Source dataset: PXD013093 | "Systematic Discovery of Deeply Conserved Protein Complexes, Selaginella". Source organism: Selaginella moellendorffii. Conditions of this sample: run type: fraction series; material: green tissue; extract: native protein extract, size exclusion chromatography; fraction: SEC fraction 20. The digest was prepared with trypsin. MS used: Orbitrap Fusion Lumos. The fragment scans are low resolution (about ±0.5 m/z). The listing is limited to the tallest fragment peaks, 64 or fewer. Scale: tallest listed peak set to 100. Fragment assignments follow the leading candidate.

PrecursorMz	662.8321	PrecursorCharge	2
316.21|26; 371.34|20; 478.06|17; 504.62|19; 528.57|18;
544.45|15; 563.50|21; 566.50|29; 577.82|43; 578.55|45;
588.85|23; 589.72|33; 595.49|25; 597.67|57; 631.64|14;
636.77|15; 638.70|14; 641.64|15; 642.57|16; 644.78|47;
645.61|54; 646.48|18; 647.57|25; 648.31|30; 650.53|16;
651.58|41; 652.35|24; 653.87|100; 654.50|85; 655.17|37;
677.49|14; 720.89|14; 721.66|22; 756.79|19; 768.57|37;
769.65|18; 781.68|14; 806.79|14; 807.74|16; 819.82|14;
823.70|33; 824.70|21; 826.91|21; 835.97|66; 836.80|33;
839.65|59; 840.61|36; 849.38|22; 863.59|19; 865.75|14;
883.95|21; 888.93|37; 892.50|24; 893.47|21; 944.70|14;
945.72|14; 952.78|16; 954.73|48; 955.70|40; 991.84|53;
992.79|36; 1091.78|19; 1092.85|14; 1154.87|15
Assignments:
  544.45 y4
  768.57 y6
  839.65 y7
  952.78 y8
  1154.87 y10
  577.82 y10(2+)
  781.68 b8
  944.70 b9
  1091.78 b10
  653.87 precursor-18(2+)
  769.65 y6+i
  840.61 y7+i
  1092.85 b10+i
Proposed peptide: GLSDLASHYFSK (0.99)
Mods: none
Theoretical neutral mass: 1323.6459 Da
Explained intensity: 22%
Bonds covered: 7 of 11
Stretches of unproven order: G1-L2, S3-D4, S7-H8, S11-K12